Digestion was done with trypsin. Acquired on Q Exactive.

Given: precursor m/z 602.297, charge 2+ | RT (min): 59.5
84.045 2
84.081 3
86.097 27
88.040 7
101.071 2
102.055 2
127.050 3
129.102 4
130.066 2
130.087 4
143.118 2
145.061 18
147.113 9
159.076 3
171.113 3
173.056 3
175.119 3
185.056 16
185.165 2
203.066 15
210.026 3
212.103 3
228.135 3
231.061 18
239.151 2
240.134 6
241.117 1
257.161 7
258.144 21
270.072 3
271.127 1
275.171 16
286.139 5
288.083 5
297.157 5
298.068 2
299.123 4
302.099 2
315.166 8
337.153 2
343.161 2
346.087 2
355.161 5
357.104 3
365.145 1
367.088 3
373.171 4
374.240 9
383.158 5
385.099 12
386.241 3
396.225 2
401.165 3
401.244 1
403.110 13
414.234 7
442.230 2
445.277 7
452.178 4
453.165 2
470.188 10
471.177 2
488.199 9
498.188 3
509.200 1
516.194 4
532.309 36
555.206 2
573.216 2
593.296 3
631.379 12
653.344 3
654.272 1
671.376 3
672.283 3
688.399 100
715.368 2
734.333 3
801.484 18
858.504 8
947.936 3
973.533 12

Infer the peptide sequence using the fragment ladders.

The uncharged mass of the precursor at m/z 602.297 (2+) is 1202.579 Da.

The y ladder begins at 19.018 (water plus a proton) and is read from the C-terminus:
y1 147.113: +128.095 = K
y2 275.171: +128.058 = Q
y3 374.240: +99.069 = V
y4 445.277: +71.037 = A
y5 532.309: +87.032 = S
y6 631.379: +99.070 = V
y7 688.399: +57.020 = G
y8 801.484: +113.085 = L/I
y9 858.504: +57.020 = G
y10 973.533: +115.029 = a mass that would fit D
The gap from the last y ion to the whole peptide (MH+) is 230.05, which corresponds to a mass that would fit D + D

Reading from the N-terminal end, the b series starts at a proton (1.007):
b2 231.061: +230.054 = a mass that would fit D + D
b3 346.087: +115.026 = a mass that would fit D
b4 403.110: +57.023 = G
b5 516.194: +113.084 = L/I
b6 573.216: +57.022 = G
b7 672.283: +99.067 = V

Sequence with mass gaps: {230.054}{115.026}GLGVSAVQK. Any L could be I.

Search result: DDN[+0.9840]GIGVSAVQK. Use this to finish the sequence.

The gap of 230.054 is DD, calculated 230.054.
The gap of 115.026 is N[+0.9840], calculated 115.027.
Calculated mass 1202.578 Da; observed 1202.579 Da.

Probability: 0.99
Peak annotations: {"immonium Q-17": 84.045, "immonium K-17": 84.081, "immonium L/I": 86.097, "a1": 88.040, "immonium Q": 101.071, "y1-18": 129.102, "y1-17": 130.087, "int. GI-28": 143.118, "int. N[+0.9840]G-28": 145.061, "y1": 147.113, "int. SA": 159.076, "int. GI": 171.113, "int. N[+0.9840]G": 173.056, "a2": 203.066, "int. VQ": 228.135, "b2": 231.061, "y2-18": 257.161, "y2-17": 258.144, "y2": 275.171, "int. N[+0.9840]GI": 286.139, "int. DN[+0.9840]G": 288.083, "int. GVSA": 315.166, "int. N[+0.9840]GIG": 343.161, "b3": 346.087, "y3": 374.240, "b4-18": 385.099, "int. DN[+0.9840]GI": 401.165, "y8^2": 401.244, "b4": 403.110, "y4": 445.277, "a5": 488.199, "b5-18": 498.188, "b5": 516.194, "y5": 532.309, "b6-18": 555.206, "b6": 573.216, "precursor-18^2": 593.296, "y6": 631.379, "b7-18": 654.272, "y7-17": 671.376, "b7": 672.283, "y7": 688.399, "y8": 801.484, "y9": 858.504, "y10": 973.533}